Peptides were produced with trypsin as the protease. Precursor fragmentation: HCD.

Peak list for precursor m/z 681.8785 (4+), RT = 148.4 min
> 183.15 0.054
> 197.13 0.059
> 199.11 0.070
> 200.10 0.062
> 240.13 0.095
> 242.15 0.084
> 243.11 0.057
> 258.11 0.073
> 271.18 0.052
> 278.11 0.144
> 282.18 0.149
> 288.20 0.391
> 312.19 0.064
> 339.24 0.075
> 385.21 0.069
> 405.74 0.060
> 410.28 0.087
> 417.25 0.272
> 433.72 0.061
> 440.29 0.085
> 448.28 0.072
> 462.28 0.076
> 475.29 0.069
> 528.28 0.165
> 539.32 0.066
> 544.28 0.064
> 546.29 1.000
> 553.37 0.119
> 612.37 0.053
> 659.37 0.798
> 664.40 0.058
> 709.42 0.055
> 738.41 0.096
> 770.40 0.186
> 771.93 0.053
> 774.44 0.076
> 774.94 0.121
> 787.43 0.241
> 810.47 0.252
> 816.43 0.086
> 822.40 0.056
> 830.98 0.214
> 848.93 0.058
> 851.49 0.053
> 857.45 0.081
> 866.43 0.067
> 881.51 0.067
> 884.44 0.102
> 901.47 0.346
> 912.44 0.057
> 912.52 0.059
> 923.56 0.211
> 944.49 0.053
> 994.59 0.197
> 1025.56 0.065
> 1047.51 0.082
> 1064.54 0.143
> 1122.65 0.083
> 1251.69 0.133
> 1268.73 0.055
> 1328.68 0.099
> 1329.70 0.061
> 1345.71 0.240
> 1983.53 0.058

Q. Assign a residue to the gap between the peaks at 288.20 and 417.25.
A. The step is 129.05; glutamate (E) has residue mass 129.04 and matches it.

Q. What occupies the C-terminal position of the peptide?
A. Arginine [R].

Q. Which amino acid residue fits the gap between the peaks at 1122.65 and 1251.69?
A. The separation is 129.04, consistent with glutamate (E) at residue mass 129.04.

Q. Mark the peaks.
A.
- 288.20: y2
- 417.25: y3
- 546.29: y4
- 659.37: y5
- 787.43: y6
- 901.47: y7
- 1064.54: y8
- 1345.71: y11
- 199.11: b2
- 312.19: b3
- 440.29: b4
- 553.37: b5
- 810.47: b7
- 405.74: b7(2+)
- 923.56: b8
- 462.28: b8(2+)
- 994.59: b9
- 1122.65: b10
- 1251.69: b11
- 774.44: b14(2+)
- 830.98: b15(2+)
- 912.52: b16(2+)
- 271.18: y2-17
- 528.28: y4-18
- 770.40: y6-17
- 385.21: y6-18(2+)
- 884.44: y7-17
- 1047.51: y8-17
- 1328.68: y11-17
- 857.45: y14-17(2+)
- 664.40: b6-18
- 200.10: int. AQ
- 242.15: int. QL
- 243.11: int. NQ
- 258.11: int. EQ
- 278.11: int. YN
- 282.18: int. PAI
- 339.24: int. PLK
- 410.28: int. KPAI
- 709.42: int. PLKIEQ
- 774.94: b14(2+) iso1

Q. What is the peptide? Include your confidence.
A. TPLKIEQLAQEKPAIYNQLEEIR
Confidence: high

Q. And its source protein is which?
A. Pyruvate, phosphate dikinase (ppd, Q8KBV0), residues 309 to 331.

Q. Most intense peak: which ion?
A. m/z 546.29 represents y4, namely the last 4 residues (EEIR), charge 1+.